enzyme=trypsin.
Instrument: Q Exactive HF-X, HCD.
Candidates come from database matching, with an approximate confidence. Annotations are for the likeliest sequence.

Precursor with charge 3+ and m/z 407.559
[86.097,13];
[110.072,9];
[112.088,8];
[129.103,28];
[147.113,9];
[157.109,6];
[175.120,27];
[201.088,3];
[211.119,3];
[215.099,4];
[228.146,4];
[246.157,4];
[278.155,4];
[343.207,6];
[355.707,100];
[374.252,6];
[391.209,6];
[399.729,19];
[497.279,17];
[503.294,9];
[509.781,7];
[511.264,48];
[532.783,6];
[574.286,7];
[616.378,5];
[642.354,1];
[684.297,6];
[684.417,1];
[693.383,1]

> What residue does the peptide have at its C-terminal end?
Residue: arginine (R).

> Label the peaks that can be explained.
175.120 → y1
246.157 → y2
343.207 → y3
497.279 → y5
355.707 → y7++
532.783 → y11++
228.146 → b2
511.264 → b5
391.209 → b8++
157.109 → y1-H2O
693.383 → y7-NH3
211.119 → b2-NH3
112.088 → Imm-R-NH3

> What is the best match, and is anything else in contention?
1. RAPADGRGPPAR - 0.99

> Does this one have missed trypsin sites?
Missed sites: 2, after R1 and R7.

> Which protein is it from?
Protein Shroom3 (Shroom3, Q9QXN0), residues 861 to 872.

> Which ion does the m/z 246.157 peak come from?
That's y2 at m/z 246.157, in other words the last 2 residues (AR), charge 1+.

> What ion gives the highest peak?
What appears at m/z 355.707 is y7++, namely the last 7 residues (GRGPPAR), charge 2+.